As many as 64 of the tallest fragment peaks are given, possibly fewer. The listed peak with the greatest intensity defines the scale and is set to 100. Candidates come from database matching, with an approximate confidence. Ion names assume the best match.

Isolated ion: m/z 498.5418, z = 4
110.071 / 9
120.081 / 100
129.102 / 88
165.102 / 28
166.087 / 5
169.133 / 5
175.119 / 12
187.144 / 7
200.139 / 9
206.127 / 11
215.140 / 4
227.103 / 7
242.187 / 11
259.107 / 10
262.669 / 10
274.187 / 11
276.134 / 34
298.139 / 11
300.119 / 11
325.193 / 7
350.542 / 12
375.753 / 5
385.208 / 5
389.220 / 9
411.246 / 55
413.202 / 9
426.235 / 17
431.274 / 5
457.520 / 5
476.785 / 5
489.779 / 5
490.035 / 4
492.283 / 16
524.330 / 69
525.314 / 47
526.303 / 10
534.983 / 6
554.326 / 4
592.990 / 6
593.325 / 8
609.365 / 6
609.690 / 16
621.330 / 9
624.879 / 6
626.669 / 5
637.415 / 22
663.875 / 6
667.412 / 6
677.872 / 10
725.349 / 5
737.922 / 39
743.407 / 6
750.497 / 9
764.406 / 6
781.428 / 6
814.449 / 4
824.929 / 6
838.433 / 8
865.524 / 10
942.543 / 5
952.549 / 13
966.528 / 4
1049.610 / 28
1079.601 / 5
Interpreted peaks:
110.071	immonium H
120.081	immonium F
175.119	y(1)
200.139	internal AK
206.127	y(3)++
227.103	internal PE
242.187	internal LK
259.107	b(2)-NH3
262.669	y(4)++
274.187	y(2)
276.134	b(2)
298.139	internal PEA
300.119	internal PSD
350.542	y(9)+++
375.753	y(6)++
389.220	b(3)
411.246	y(3)
413.202	internal PSDL
426.235	internal KPEA
476.785	y(8)++
492.283	y(13)+++
524.330	y(4)
525.314	y(9)++
534.983	y(14)+++
621.330	b(11)++
624.879	y(11)++
637.415	y(5)
677.872	b(12)++
737.922	y(13)++
743.407	b(6)
750.497	y(6)
814.449	b(7)
865.524	y(7)
942.543	b(8)
952.549	y(8)
1049.610	y(9)
Top hit: FQLKPEAKPSDLIIHVR, probability 0.99
Modified residues: none | Formula: C92H151N25O24 | Theoretical neutral mass: 1990.1364 Da | Bonds covered: 14 of 16 | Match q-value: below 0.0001 | Protein: Nicotinate-nucleotide adenylyltransferase (Amuc_2124, B2UPQ5) | Position in protein: 128-144 | Observed mass: 1990.138 Da | Order not shown by the fragments: F1-Q2, P5-E6

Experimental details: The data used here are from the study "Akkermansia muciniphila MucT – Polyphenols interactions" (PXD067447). Sample organism: Akkermansia muciniphila ATCC BAA-835. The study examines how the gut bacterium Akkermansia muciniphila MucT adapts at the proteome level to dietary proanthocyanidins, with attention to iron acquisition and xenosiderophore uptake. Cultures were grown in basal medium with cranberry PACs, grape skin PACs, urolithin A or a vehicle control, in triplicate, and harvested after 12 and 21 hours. The sample: strain: MucT (ATCC BAA-835); material: cells; medium: basal medium; treatment: vehicle control; time: 21 h. The proteins underwent trypsin digestion. Setup: Orbitrap Exploris 480, HCD.